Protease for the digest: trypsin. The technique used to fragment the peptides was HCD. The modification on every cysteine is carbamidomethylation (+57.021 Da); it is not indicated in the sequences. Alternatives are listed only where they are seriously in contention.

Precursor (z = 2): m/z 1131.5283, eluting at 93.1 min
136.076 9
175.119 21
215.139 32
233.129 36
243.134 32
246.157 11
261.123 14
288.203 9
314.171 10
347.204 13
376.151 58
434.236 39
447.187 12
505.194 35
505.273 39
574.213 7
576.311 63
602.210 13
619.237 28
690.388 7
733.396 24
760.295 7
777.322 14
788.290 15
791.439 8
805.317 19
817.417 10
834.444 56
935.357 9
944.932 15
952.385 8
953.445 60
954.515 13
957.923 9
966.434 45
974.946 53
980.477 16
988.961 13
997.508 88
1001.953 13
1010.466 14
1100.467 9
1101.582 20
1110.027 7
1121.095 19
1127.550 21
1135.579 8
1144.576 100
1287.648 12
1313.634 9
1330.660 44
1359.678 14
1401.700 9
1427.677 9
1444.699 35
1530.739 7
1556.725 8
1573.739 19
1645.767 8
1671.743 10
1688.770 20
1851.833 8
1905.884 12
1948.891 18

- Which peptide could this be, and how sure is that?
  ELAPYDENWFYTR(cit)AASTAR
Conf.: high, 99%
Next best: none

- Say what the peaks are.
  * 1144.576 = y10
* 997.508 = y9
* 576.311 = y6
* 376.151 = internal PYD
* 834.444 = y8
* 974.946 = y16++
* 966.434 = y16-NH3++
* 1330.660 = y11
* 505.273 = y5
* 434.236 = y4
* 233.129 = internal PY-CO
* 1444.699 = y12
* 505.194 = internal PYDE
* 215.139 = a2
* 243.134 = b2
* 619.237 = internal PYDEN
* 733.396 = y7
* 175.119 = y1
* 1127.550 = y10-NH3
* 1688.770 = y14
* 805.317 = internal PYDENW
* 1573.739 = y13
* 1948.891 = y16
* 980.477 = y9-NH3
* 261.123 = internal PY
* 1010.466 = y17++
* 1001.953 = y17-NH3++
* 347.204 = y3
* 447.187 = internal APYD
* 246.157 = y2
* 817.417 = y8-NH3
* 1671.743 = y14-NH3
* 314.171 = b3
* 136.076 = imm Y
* 1313.634 = y11-NH3
* 1427.677 = y12-NH3
* 1100.467 = b9-H2O
* 1556.725 = y13-NH3
* 1851.833 = y15

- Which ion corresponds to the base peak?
  Assignment for m/z 1144.576: y10, i.e. the last 10 residues (FYTRAASTAR), charge 1+.